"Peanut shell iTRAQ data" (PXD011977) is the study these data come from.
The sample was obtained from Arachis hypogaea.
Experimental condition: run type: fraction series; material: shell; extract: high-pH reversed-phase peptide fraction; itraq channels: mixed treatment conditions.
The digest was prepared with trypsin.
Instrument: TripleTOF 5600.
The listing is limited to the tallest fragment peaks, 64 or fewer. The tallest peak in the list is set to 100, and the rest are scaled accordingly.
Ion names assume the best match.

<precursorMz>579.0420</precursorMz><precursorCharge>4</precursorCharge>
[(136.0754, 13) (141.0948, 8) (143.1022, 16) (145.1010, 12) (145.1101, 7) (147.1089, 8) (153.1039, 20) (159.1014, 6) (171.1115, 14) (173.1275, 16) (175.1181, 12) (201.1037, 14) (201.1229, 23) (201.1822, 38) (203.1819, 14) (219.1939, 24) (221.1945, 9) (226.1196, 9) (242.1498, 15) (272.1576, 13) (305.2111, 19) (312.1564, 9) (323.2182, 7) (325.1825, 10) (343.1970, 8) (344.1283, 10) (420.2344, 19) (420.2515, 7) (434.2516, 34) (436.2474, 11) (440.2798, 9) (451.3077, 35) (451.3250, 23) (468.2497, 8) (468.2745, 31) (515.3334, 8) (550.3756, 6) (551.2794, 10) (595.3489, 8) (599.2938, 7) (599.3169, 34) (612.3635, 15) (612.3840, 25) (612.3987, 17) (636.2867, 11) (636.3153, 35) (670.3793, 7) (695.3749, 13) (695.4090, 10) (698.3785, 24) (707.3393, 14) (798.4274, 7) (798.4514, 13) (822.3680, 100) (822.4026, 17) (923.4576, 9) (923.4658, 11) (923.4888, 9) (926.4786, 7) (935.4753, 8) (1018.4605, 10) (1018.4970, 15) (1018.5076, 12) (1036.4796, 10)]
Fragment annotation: 242.1498 int(VAA); 272.1576 int(TVA); 305.2111 tag ion; 343.1970 int(TVAA); 344.1283 int(PMD); 434.2516 b1; 451.3250 y1; 636.3153 b3; 695.3749 y3; 707.3393 b4; 822.3680 b5; 923.4888 y5; 935.4753 b6; 1018.4970 b7-H2O
Leading candidate: [iTRAQ8plex]-ESDADITVAALPMDEK[iTRAQ8plex]
Match probability: 99%
Also possible: none
Formula: C85[13C]14H165N23[15N]2O35S; Calculated monoisotopic mass: 2312.2031 Da; Precursor error: -27.7 ppm; Bonds covered: 8 of 15; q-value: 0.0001; Precursor neutral mass: 2312.139 Da; Order taken from the database: S2-D3, T7-L11, P12-M13, D14-E15